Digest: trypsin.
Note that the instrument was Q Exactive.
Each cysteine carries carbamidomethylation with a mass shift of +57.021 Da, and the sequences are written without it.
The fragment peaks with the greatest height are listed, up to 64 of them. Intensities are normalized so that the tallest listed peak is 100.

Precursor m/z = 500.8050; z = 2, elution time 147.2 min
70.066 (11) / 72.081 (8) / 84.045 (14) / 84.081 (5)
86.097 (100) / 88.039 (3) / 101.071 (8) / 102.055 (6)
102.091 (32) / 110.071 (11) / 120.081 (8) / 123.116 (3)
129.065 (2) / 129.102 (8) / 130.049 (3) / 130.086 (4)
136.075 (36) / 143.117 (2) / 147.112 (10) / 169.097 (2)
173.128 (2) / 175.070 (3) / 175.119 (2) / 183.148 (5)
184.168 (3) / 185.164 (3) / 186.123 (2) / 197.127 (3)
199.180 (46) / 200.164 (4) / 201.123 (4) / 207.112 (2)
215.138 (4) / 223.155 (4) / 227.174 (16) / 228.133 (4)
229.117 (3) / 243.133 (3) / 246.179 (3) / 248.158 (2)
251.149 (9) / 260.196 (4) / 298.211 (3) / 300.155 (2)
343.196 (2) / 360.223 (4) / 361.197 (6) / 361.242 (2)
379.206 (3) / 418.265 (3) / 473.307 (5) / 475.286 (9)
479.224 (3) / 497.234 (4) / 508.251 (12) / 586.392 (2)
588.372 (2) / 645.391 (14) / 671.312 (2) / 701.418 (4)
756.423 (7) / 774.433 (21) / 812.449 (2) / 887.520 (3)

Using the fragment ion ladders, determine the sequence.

A neutral mass of 999.595 Da follows from the precursor at m/z 500.8050 with charge 2+.

y series, reading in from the C-terminus, initial value water plus a proton (19.018):
y1 147.112: +128.094 = K
y2 260.196: +113.084 = L/I
y3 361.242: +101.046 = T
y4 418.265: +57.023 = G
y5 475.286: +57.021 = G
y6 588.372: +113.086 = L/I
y7 645.391: +57.019 = G
y8 774.433: +129.042 = E
y9 887.520: +113.087 = L/I
Final y -> MH+: 113.08 = L/I

The peptide matched here is LLEGLGGTLK; its mass is calculated as 999.596 Da. The steps do not tell L from I, so the letters chosen there are not shown by the ladders.

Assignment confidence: near certain
Assigned peaks:
- imm E-H2O, 84.045
- imm K-NH3, 84.081
- imm L/I, 86.097
- imm E, 102.055
- y1-H2O, 129.102
- y1-NH3, 130.086
- y1, 147.112
- int. TL-H2O, 197.127
- a2, 199.180
- int. TL, 215.138
- b2, 227.174
- int. GLG, 228.133
- int. LE, 243.133
- y2, 260.196
- int. LEG, 300.155
- y3, 361.242
- y8-NH3(2+), 379.206
- y4, 418.265
- y5, 475.286
- y6, 588.372
- y7, 645.391
- y8-H2O, 756.423
- y8, 774.433
- y9, 887.520